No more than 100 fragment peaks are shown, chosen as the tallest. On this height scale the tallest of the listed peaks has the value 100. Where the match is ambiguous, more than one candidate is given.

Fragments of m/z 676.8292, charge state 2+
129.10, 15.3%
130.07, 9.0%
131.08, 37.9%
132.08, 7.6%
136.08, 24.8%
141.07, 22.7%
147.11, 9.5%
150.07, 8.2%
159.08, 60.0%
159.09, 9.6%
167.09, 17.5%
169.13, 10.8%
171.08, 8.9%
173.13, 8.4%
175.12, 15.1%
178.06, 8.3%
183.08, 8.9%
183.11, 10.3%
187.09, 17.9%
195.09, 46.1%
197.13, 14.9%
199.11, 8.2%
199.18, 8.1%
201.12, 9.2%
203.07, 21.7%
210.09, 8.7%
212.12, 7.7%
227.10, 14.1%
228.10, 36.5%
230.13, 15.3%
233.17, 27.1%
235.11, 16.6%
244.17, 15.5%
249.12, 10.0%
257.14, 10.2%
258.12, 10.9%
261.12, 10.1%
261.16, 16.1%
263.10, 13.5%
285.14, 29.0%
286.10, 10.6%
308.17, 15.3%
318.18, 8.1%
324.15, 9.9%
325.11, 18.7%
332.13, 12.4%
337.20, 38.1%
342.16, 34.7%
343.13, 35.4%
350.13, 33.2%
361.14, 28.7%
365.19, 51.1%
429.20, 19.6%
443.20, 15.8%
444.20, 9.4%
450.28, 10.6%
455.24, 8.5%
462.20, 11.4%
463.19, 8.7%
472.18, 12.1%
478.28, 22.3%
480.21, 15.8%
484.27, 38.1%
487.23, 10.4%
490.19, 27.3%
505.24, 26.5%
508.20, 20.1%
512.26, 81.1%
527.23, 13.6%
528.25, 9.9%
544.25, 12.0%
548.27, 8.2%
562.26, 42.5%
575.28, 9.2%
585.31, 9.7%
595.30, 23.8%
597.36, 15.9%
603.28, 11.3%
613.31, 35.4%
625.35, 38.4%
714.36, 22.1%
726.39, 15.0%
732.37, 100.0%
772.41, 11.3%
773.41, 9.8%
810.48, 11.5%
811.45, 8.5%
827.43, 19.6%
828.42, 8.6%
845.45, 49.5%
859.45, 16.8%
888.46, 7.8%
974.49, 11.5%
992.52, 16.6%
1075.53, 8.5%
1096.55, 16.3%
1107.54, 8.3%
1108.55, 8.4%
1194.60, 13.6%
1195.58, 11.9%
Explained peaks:
  505.24 y4
  562.26 y5 +G
  732.37 y7 +GL
  845.45 y8 +L
  992.52 y9 +F
  1107.54 y10 +D
  159.08 b2 +GT
  361.14 b4 +SD
  508.20 b5 +F
  487.23 y4-H2O
  544.25 y5-H2O
  714.36 y7-H2O
  141.07 b2-H2O
  228.10 b3-H2O
  343.13 b4-H2O
  490.19 b5-H2O
  603.28 b6-H2O
  131.08 a2
  480.21 a5
  308.17 int. LGH
  318.18 int. FLG
  332.13 int. SDF-H2O
  342.16 int. GHF
  350.13 int. SDF
  365.19 int. GLGH
  443.20 int. GHFT
  455.24 int. LGHF
  1108.55 y10 isotope
Possible peptides:
#1 GTSDFLGLGHFTT	0.98
Modified residues: none | Calculated monoisotopic mass: 1351.6408 Da | Cleavages seen: 7 of 12 | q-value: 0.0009 | Species: Homo sapiens | Precursor neutral mass: 1351.644 Da | Termini: one end was not made by the enzyme

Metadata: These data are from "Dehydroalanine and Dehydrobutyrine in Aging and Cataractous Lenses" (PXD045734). This sample is of Homo sapiens origin. Conditions of this sample: material: lens fiber cells; extract: urea-insoluble fraction. Enzyme: trypsin. Data were collected with HCD fragmentation on Q Exactive.